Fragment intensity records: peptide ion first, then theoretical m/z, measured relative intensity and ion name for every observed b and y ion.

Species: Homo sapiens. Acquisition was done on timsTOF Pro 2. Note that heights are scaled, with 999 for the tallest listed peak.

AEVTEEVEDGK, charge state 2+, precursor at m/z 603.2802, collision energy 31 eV
picco 204.1343 int. 486 "y2+"
picco 300.1554 int. 234 "b3+"
picco 319.1612 int. 414 "y3+"
picco 401.2031 int. 234 "b4+"
picco 448.2038 int. 90 "y4+"
picco 530.2457 int. 243 "b5+"
picco 547.2722 int. 261 "y5+"
picco 659.2883 int. 369 "b6+"
picco 676.3148 int. 612 "y6+"
picco 758.3567 int. 243 "b7+"
picco 805.3574 int. 441 "y7+"
picco 906.4051 int. 999 "y8+"
picco 1005.4735 int. 540 "y9+"

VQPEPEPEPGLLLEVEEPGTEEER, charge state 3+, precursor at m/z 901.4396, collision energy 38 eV
picco 228.1343 int. 999 "b2+"
picco 360.6616 int. 732 "y6++"
picco 409.1880 int. 388 "y7++"
picco 433.2041 int. 293 "y3+"
picco 454.2296 int. 207 "b4+"
picco 473.7093 int. 586 "y8++"
picco 562.2467 int. 353 "y4+"
picco 587.7648 int. 198 "y10++"
picco 652.2861 int. 775 "y11++"
picco 663.2944 int. 327 "y5+"
picco 680.3250 int. 276 "b6+"
picco 708.8281 int. 474 "y12++"
picco 720.3159 int. 95 "y6+"
picco 817.3687 int. 620 "y7+"
picco 906.4203 int. 95 "b8+"
picco 946.4113 int. 353 "y8+"
picco 1011.9969 int. 301 "y18++"
picco 1060.4945 int. 190 "b10+"
picco 1075.4539 int. 258 "y9+"
picco 1125.0447 int. 95 "y20++"
picco 1174.5222 int. 190 "y10+"
picco 1238.0923 int. 344 "y22++"

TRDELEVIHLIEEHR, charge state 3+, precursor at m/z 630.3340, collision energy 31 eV
picco 312.1779 int. 277 "y2+"
picco 373.1830 int. 262 "b3+"
picco 398.7192 int. 188 "y6++"
picco 422.2140 int. 192 "b7++"
picco 441.2205 int. 221 "y3+"
picco 467.2487 int. 999 "y7++"
picco 478.7560 int. 177 "b8++"
picco 502.2256 int. 173 "b4+"
picco 523.7907 int. 192 "y8++"
picco 547.2855 int. 803 "b9++"
picco 570.2631 int. 347 "y4+"
picco 573.3250 int. 383 "y9++"
picco 603.8275 int. 77 "b10++"
picco 615.3097 int. 136 "b5+"
picco 660.3695 int. 162 "b11++"
picco 683.3471 int. 645 "y5+"
picco 694.3882 int. 206 "y11++"
picco 724.8908 int. 155 "b12++"
picco 744.3522 int. 645 "b6+"
picco 789.4121 int. 251 "b13++"
picco 796.4312 int. 501 "y6+"
picco 816.4230 int. 144 "y13++"
picco 843.4207 int. 206 "b7+"
picco 933.4901 int. 162 "y7+"
picco 956.5048 int. 383 "b8+"
picco 1046.5741 int. 92 "y8+"

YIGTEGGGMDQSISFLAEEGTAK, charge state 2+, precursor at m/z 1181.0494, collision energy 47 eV
picco 277.1547 int. 799 "b2+"
picco 376.2191 int. 676 "y4+"
picco 505.2617 int. 522 "y5+"
picco 564.2664 int. 569 "b5+"
picco 621.2878 int. 338 "b6+"
picco 634.3043 int. 999 "y6+"
picco 678.3093 int. 584 "b7+"
picco 705.3414 int. 200 "y7+"
picco 735.3308 int. 353 "b8+"
picco 818.4254 int. 384 "y8+"
picco 866.3713 int. 584 "b9+"
picco 981.3983 int. 446 "b10+"
picco 1052.5259 int. 707 "y10+"
picco 1109.4568 int. 338 "b11+"
picco 1165.6100 int. 676 "y11+"

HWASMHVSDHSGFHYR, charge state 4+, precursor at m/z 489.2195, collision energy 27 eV
picco 311.6584 int. 999 "y4++"
picco 324.1455 int. 329 "b2+"
picco 338.1823 int. 670 "y2+"
picco 375.6606 int. 776 "b6++"
picco 425.1949 int. 762 "b7++"
picco 475.2412 int. 565 "y3+"
picco 482.2146 int. 289 "b4+"
picco 509.7281 int. 592 "y8++"
picco 526.2244 int. 841 "b9++"
picco 553.2441 int. 683 "y9++"
picco 594.7538 int. 657 "b10++"
picco 602.7783 int. 644 "y10++"
picco 613.2551 int. 513 "b5+"
picco 622.3096 int. 592 "y4+"
picco 638.2698 int. 539 "b11++"
picco 671.3078 int. 920 "y11++"
picco 679.3311 int. 959 "y5+"
picco 750.3140 int. 565 "b6+"
picco 766.3631 int. 473 "y6+"
picco 815.8626 int. 552 "y14++"
picco 903.4220 int. 289 "y7+"
picco 1105.4810 int. 276 "y9+"